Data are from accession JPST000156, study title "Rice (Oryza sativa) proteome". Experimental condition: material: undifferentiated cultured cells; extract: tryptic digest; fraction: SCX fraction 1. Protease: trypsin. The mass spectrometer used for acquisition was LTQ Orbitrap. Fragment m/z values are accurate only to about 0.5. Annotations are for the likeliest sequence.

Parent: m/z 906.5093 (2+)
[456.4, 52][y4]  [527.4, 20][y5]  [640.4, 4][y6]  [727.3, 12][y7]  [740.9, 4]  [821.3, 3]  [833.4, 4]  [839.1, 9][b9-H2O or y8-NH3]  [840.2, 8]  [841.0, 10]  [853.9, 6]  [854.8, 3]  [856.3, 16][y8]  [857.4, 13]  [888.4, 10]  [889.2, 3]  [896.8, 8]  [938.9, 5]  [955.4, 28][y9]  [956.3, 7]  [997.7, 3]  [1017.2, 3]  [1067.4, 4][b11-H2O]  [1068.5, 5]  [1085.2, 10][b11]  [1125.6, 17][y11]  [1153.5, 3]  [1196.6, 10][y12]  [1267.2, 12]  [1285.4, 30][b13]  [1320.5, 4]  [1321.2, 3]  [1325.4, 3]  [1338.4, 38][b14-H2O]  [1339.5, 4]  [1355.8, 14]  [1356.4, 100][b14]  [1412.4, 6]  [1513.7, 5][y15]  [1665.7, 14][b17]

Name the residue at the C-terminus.
Lysine, symbol K.

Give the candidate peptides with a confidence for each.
{"GQLTSEAGIVESLAPLVK": "firm"}